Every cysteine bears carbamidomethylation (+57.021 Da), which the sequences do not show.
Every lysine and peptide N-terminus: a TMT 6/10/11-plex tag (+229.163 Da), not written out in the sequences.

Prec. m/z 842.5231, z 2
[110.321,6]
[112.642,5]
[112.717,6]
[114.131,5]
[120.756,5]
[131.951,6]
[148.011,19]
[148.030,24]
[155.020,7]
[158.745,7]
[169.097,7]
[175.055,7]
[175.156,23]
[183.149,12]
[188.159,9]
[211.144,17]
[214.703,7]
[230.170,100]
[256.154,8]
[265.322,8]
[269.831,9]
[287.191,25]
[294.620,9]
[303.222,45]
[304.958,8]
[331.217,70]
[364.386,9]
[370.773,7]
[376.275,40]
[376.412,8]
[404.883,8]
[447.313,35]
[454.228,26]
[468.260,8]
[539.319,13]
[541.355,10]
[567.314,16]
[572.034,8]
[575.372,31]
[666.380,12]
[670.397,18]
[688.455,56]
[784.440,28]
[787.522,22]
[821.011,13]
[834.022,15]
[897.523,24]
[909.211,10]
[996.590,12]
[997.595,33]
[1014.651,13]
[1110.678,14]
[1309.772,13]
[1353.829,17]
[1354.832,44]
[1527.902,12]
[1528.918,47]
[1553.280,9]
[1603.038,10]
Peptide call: TPLENLVLQAK
Reliability: 99%
Alternatives: none in contention
PTMs: only the fixed ones; Formula: C71[13C]8H136N16[15N]2O21; Theoretical neutral mass: 1683.0337 Da; Precursor mass error: -1.2 ppm; Backbone bonds with an ion: 9 of 10; Source protein: ATP-dependent RNA helicase DHX30 (Dhx30, Q99PU8); Position in protein: 837-847; Species: Mus musculus; Residues the ladder does not order: P2-L3
Peak assignments:
mz,ion
230.170,tag ion
331.217,b1
688.455,y4
303.222,a1
376.275,y1
447.313,y2
575.372,y3
784.440,b5
454.228,internal PLEN
897.523,b6
787.522,y5
670.397,b4
1353.829,y10
567.314,internal PLENL
1014.651,y7
996.590,b7
666.380,internal PLENLV
541.355,b3

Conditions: Organism of origin: Mus musculus. The sample: strain: C57BL/6J; genotype: wild type. For digestion, trypsin was used. Data acquired on Orbitrap Fusion Lumos.